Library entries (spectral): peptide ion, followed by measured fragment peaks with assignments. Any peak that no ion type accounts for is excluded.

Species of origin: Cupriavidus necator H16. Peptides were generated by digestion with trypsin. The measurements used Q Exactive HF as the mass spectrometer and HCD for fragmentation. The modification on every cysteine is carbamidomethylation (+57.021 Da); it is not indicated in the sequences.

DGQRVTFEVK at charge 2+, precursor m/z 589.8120
84.045, 36 (imm. E-H2O) / 84.081, 221 (imm. K-NH3) / 102.055, 130 (imm. E) / 112.087, 29 (imm. R-NH3) / 120.081, 97 (imm. F) / 129.102, 384 (y1-H2O) /
130.086, 307 (y1-NH3) / 147.113, 643 (y1) / 228.171, 73 (y2-H2O) / 246.181, 572 (y2) / 357.214, 54 (y3-H2O) / 393.699, 35 (b7-H2O++) /
457.214, 47 (b4) / 467.224, 45 (b8++) / 522.292, 35 (y4) / 532.298, 555 (y9++) / 556.285, 33 (b5) / 580.807, 82 (precursor-H2O++) /
623.341, 30 (y5) / 657.333, 85 (b6) / 804.401, 145 (b7) / 905.446, 129 (a8) / 916.413, 31 (b8-NH3) / 933.443, 999 (b8) /
1004.520, 69 (a9) / 1032.511, 256 (b9)
Certainty: near certain, 99%